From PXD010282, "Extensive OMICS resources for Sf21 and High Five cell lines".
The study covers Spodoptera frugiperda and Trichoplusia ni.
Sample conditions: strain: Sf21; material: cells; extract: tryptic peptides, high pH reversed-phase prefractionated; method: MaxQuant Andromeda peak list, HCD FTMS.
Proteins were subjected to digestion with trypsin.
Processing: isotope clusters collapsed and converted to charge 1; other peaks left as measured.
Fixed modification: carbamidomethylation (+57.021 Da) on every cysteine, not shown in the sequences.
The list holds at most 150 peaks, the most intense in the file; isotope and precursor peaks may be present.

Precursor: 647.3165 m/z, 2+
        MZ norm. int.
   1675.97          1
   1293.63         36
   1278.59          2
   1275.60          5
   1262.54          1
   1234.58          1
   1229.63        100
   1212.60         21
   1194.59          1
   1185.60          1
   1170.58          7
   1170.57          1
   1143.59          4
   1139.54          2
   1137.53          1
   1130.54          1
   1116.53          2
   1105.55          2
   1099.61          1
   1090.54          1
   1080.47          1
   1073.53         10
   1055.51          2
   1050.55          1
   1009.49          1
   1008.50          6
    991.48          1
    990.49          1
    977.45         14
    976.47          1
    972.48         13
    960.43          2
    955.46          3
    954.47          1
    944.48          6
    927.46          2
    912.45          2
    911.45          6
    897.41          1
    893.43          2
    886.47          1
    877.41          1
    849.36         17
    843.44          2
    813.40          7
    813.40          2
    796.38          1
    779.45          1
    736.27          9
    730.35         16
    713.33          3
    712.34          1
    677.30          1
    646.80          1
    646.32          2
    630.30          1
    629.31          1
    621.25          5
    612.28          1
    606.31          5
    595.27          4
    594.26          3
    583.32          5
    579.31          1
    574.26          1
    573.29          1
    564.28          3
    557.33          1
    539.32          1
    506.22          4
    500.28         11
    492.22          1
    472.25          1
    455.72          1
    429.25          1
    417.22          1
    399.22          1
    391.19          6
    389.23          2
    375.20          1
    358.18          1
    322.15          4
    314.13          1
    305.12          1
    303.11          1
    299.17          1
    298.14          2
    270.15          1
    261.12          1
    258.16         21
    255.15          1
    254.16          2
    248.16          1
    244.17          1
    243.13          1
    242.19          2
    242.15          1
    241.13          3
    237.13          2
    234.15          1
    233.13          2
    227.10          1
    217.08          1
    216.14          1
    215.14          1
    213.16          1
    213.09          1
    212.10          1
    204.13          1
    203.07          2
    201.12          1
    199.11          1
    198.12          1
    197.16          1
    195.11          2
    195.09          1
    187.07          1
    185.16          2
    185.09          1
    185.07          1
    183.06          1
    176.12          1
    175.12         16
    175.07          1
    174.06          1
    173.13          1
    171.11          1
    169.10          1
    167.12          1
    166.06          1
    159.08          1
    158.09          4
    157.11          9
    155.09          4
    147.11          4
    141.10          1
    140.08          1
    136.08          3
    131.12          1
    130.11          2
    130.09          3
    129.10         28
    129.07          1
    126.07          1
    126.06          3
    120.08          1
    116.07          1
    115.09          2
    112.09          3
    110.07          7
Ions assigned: immonium R-NH3 112.09, immonium Y 136.08, y1-H2O 157.11, y1-NH3 158.09, y1 175.12, y1 13C 176.12, b2-NH3 237.13, b2 254.16, y2-CH4SO 258.16, y2-NH3 305.12, y2 322.15, a3 389.23, b3-H2O 399.22, b3 417.22, y4-CH4SO 500.28, y4 564.28, b6-H2O 712.34, b6-NH3 713.33, b6 730.35, y7-CH4SO 813.40, b7 843.44, y7 877.41, a8 944.48, b8-H2O 954.47, b8-NH3 955.46, b8 972.48, y8-CH4SO 976.47, b9-CH4SO 1055.51, y9-CH4SO 1073.53, y9 1137.53, prec 1293.63
Proposed sequence: RPYPTDLEM[Oxidation]R [90%]
Elemental formula: C55H88N16O18S
Calculated monoisotopic mass: 1292.6183 Da
Bonds covered: 7 of 9
Measured neutral mass: 1292.618 Da